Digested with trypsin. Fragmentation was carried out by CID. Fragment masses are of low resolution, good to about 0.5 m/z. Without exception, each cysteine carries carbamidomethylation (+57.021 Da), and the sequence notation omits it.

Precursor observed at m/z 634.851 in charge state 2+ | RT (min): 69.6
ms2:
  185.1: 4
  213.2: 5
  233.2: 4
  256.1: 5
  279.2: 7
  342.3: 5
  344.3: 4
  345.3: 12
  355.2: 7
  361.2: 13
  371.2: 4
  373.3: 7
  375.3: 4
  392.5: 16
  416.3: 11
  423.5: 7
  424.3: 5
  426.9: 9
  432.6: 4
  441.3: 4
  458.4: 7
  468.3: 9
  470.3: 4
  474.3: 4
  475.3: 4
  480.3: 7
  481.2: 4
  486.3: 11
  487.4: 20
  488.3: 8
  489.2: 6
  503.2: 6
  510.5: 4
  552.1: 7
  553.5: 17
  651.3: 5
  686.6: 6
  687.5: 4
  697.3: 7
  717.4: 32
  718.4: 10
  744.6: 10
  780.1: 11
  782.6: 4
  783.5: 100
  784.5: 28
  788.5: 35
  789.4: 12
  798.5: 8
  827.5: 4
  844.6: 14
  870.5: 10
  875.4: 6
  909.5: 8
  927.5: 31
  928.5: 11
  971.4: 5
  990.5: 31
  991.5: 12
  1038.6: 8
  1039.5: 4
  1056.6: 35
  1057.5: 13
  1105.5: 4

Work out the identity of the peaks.
185.1 -> a(2); 213.2 -> b(2); 342.3 -> b(3); 345.3 -> y(3); 371.2 -> a(4); 392.5 -> y(8)++; 416.3 -> y(4); 426.9 -> y(9)-H2O++; 458.4 -> a(5); 468.3 -> b(5)-H2O; 470.3 -> y(5)-NH3; 486.3 -> b(5); 487.4 -> y(5); 488.3 -> y(5) iso1; 782.6 -> b(8); 783.5 -> y(8); 784.5 -> y(8) iso1; 870.5 -> y(9); 909.5 -> y(10)-H2O; 927.5 -> y(10); 928.5 -> y(10) iso1; 1038.6 -> y(11)-H2O; 1056.6 -> y(11); 1057.5 -> y(11) iso1

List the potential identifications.
  VIEGSPAQAAGLR | 0.99

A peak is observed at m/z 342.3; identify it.
m/z 342.3 is b(3): the first 3 residues (VIE), charge 1+.

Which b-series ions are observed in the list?
b2, b3, b5 and b8.